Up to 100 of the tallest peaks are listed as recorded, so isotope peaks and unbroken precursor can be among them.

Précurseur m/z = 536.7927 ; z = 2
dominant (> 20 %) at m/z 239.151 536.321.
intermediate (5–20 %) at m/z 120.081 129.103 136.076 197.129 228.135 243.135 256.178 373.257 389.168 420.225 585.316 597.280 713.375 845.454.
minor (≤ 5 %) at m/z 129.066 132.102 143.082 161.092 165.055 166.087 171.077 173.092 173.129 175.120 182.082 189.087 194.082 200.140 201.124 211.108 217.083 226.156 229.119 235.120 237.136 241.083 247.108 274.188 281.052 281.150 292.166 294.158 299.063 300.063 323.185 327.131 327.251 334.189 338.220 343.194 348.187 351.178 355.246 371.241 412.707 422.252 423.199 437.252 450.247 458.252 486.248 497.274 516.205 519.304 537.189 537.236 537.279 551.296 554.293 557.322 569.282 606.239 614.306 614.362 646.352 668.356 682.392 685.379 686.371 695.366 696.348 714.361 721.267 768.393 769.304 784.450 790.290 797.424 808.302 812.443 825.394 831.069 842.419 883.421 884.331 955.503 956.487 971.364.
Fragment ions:
y1 132.10
y4 497.27
y5 554.29
y6 682.39
y7 845.45
b2 228.14
b6 713.38
b7 812.44
y2-H2O 243.14
y8-H2O 955.50
y8-NH3 956.49
b2-NH3 211.11
b6-H2O 695.37
b6-NH3 696.35
b6-H2O^2+ 348.19
a2 200.14
a6 685.38
a7 784.45
internal GHV 294.16
internal KGH 323.19
internal QYK 420.23
internal KGHV 422.25
internal GHVE 423.20
internal YKGH 486.25
imm(Y) 136.08
Suggested sequence: VQYKGHVEI
Confidence: 99%
Formula: C49H77N13O14
Monoisotopic mass: 1071.5713 Da
Precursor mass error: -0.4 ppm
Explained intensity: 23%
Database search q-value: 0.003
Observed mass: 1071.571 Da
Residues the ladder does not order: V1-Q2

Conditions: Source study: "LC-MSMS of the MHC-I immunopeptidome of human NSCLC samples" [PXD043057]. The sample is from Homo sapiens. Sample conditions: material: lung tumor tissue; clinical group: non-small cell lung carcinoma; extract: MHC class I immunoprecipitation (W6/32), eluted peptides. The peptides under study were measured in the absence of a protease digestion step. Which instrument? orbitrap.